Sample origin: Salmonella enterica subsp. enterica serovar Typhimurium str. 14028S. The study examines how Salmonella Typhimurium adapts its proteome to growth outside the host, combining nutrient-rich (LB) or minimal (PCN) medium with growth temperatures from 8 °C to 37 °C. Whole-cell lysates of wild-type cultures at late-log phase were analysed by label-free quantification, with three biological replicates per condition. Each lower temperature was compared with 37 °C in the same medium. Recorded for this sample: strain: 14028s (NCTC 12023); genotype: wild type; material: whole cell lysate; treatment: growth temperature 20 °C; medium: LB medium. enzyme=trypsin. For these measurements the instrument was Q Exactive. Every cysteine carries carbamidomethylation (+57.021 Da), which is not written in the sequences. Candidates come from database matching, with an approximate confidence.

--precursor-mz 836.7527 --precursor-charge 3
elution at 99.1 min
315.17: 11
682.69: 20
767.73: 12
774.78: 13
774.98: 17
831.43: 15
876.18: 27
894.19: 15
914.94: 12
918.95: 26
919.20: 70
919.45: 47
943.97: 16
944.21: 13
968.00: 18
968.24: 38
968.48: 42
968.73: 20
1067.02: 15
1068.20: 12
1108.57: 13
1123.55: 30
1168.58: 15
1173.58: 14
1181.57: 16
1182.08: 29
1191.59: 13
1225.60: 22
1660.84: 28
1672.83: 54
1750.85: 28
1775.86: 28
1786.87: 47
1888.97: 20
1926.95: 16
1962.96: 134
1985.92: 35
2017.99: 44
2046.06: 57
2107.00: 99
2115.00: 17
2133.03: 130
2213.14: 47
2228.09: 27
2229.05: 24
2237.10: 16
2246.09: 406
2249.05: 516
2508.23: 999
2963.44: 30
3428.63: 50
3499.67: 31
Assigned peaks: 1067.02: y17²⁺, 1123.55: y18²⁺, 1181.57: b19²⁺, 1660.84: y13, 1775.86: y14, 1786.87: b14-H2O, 1888.97: y15, 2017.99: y16, 2115.00: y17-H2O, 2133.03: y17, 2228.09: y18-H2O, 2229.05: y18-NH3, 2246.09: y18, 2249.05: b18, 2508.23: parent
Interpretation: YVIDELDQICQRDRSELDLK [highly likely, 90%]
Mods: only the fixed ones | Formula: C106H174N30O38S | Calculated mass: 2507.2326 Da | Precursor error: +1.5 ppm | Share of listed intensity explained: 67% | Cleavages seen: 8 of 19 | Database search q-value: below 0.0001 | Precursor neutral mass: 2507.236 Da | Order not shown by the fragments: Y1-V2, Q8-D18